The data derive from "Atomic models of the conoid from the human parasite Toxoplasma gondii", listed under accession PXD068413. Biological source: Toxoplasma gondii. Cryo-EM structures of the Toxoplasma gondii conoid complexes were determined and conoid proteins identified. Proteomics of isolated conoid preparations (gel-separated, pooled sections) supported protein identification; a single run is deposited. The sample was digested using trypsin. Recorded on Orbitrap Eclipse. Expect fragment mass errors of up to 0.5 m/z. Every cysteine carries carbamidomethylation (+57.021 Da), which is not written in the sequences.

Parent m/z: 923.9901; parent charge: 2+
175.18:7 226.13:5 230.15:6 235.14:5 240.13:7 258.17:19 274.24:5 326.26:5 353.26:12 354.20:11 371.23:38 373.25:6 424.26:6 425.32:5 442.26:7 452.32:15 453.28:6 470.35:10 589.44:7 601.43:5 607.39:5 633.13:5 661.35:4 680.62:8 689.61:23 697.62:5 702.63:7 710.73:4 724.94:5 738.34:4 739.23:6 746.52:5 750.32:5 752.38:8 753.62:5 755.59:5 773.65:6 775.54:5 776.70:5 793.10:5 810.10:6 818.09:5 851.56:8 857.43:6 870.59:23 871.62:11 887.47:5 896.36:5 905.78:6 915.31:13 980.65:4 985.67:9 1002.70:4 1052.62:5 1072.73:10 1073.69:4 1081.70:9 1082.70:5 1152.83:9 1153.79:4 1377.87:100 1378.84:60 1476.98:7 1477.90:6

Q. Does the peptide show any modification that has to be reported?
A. No, none to report.

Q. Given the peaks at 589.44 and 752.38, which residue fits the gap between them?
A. Observed 162.94, residue mass 163.06, matched to tyrosine (Y).

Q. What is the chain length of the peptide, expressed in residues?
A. It contains 16 residues.

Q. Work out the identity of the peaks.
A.
- 175.18: y1
- 274.24: y2
- 589.44: y5
- 752.38: y6
- 851.56: y7
- 980.65: y8
- 1081.70: y9
- 1152.83: y10
- 1377.87: y12
- 689.61: y12²⁺
- 258.17: b2
- 470.35: b4
- 424.26: y4-H2O
- 240.13: b2-H2O
- 452.32: b4-H2O
- 230.15: a2
- 353.26: b3-H2O or y3-H2O
- 371.23: y3 or b3
- 915.31: parent-H2O²⁺
- 1082.70: y9 isotope
- 1153.79: y10 isotope
- 1378.84: y12 isotope

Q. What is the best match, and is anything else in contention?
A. QEIVPQATEVYFAPVR [almost certain]

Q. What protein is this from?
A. Myosin H (TGME49_243250, A0A125YQD4), residues 1223 to 1238.

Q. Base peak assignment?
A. The signal at m/z 1377.87 corresponds to y12, namely the last 12 residues (PQATEVYFAPVR), charge 1+.

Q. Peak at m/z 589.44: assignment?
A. You are looking at y5 at m/z 589.44, which corresponds to the last 5 residues (FAPVR), charge 1+.